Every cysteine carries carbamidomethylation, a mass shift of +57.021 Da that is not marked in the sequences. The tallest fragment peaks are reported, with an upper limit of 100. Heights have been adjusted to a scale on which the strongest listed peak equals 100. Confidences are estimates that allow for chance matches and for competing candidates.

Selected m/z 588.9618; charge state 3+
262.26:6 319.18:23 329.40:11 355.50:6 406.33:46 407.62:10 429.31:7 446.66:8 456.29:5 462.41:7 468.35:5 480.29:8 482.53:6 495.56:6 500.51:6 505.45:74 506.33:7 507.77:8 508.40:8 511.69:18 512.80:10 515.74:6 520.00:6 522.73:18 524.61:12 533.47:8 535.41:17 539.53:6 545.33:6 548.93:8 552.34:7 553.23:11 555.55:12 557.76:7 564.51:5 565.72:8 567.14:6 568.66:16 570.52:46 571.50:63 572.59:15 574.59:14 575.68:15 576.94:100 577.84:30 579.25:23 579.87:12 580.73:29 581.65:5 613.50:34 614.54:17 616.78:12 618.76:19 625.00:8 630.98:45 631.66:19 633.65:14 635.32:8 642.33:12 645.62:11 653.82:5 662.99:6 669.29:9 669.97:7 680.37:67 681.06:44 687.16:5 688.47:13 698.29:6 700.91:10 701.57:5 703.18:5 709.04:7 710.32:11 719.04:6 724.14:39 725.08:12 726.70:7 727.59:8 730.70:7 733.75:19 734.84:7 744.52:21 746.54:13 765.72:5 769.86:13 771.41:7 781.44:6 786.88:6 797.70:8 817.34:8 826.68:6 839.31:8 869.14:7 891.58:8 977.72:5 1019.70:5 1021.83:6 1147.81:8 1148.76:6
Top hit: AENNALMFQQIVSGSR (0.99)
Modified residues: none
Calculated monoisotopic mass: 1763.8625 Da
Error: +0.6 ppm
Protein: Tyrosinase copper-binding domain-containing protein (SELMODRAFT_164684, D8QTP9)
Organism: Selaginella moellendorffii
Measured neutral mass: 1763.864 Da
Order not fixed by the main ion series: A1-N4, S15-R16
Peak identities: 262.26: y2; 406.33: y4; 505.45: y5; 746.54: y7; 1021.83: y9; 511.69: y9++; 576.94: y10++; 633.65: y11++; 669.29: y12++; 429.31: b4; 500.51: b5; 613.50: b6; 744.52: b7; 891.58: b8; 446.66: b8++; 1019.70: b9; 1147.81: b10; 574.59: b10++; 630.98: b11++; 680.37: b12++; 724.14: b13++; 506.33: y5 13C; 614.54: b6 13C; 1148.76: b10 13C

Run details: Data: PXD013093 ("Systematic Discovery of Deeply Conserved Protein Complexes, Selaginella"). Sample organism: Selaginella moellendorffii. Digestion of the proteins employed trypsin. For these measurements the instrument was Orbitrap Fusion Lumos. The fragment scans are low resolution (about ±0.5 m/z).